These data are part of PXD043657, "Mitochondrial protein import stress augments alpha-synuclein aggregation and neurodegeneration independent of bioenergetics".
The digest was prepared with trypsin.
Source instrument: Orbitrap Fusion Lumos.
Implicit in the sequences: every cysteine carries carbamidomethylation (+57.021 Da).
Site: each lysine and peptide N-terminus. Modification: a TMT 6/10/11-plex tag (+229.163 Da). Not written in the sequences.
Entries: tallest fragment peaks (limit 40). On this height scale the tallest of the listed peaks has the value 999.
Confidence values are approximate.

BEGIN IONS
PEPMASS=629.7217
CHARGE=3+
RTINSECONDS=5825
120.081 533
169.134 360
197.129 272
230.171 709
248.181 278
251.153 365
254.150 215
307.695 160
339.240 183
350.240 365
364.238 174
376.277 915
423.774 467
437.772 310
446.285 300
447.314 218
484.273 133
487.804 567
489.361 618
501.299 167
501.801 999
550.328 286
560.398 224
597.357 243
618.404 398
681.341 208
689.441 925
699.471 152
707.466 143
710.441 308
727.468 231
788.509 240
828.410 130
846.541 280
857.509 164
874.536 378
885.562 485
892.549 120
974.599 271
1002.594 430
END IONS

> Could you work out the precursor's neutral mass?
Neutral mass: 1886.143 Da; formula: (m/z − 1.00728) × 3.

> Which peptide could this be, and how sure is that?
RDLLFQPVAELK
Confidence: 0.99
Close rivals: n/a

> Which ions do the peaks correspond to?
120.081 is immonium F, 169.134 is int. PV-28, 197.129 is int. PV, 230.171 is tag ion, 251.153 is b2(2+), 307.695 is b3(2+), 364.238 is b4(2+), 376.277 is y1, 437.772 is b5(2+), 484.273 is b2-17, 489.361 is y2, 501.299 is b2, 501.801 is b6(2+), 550.328 is b7(2+), 597.357 is b3-17, 618.404 is y3, 689.441 is y4, 699.471 is a4, 710.441 is b4-17, 727.468 is b4, 788.509 is y5, 846.541 is a5, 857.509 is b5-17, 874.536 is b5, 885.562 is y6, 974.599 is a6, 1002.594 is b6

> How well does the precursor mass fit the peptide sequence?
Calculated m/z: 629.7204; error: +2.0 ppm.

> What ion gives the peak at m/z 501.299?
Peak at m/z 501.299, assigned b2: the first 2 residues (RD), charge 1+.

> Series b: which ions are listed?
b2, b3, b4, b5, b6 and b7.

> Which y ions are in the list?
y1, y2, y3, y4, y5 and y6.